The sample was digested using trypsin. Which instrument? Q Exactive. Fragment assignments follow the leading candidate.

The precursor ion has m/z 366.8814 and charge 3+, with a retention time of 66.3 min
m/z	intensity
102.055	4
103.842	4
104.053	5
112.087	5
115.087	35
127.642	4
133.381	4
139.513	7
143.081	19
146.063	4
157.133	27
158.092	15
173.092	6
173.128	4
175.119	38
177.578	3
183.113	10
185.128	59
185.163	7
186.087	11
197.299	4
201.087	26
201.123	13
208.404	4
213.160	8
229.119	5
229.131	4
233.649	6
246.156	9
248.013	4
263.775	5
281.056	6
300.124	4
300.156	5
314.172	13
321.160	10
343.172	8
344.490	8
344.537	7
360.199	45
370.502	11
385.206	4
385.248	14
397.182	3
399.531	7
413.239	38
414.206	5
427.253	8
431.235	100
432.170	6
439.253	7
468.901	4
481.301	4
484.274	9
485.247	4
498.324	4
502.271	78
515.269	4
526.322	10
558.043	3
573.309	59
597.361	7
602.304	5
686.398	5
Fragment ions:
175.119: y1 +R
246.156: y2 +A
360.199: y3 +N
431.235: y4 +A
502.271: y5 +A
573.309: y6 +A
686.398: y7 +L
185.128: b2 +LA
314.172: b3 +E
413.239: b4 +V
526.322: b5 +L
597.361: b6 +A
158.092: y1-NH3
229.131: y2-NH3
343.172: y3-NH3
414.206: y4-NH3
485.247: y5-NH3
484.274: y10-H2O++
157.133: a2
115.087: internal-AA-CO
143.081: internal-AA
173.092: internal-AE-CO
185.163: internal-VL-CO
186.087: internal-AN
201.087: internal-AE
201.123: internal-EV-CO
213.160: internal-VL
229.119: internal-EV
300.156: internal-AEV
102.055: immonium E
112.087: immonium R-NH3
Proposed peptide: LAEVLAAANAR
Match probability: 99%
Competing matches: -
Modified residues: none; Elemental formula: C47H83N15O15; Monoisotopic mass: 1097.6193 Da; Precursor error: +2.8 ppm; Cleavages seen: 9 of 10; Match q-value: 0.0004; Neutral mass: 1097.622 Da; Residues whose order the peaks leave open: L1-A2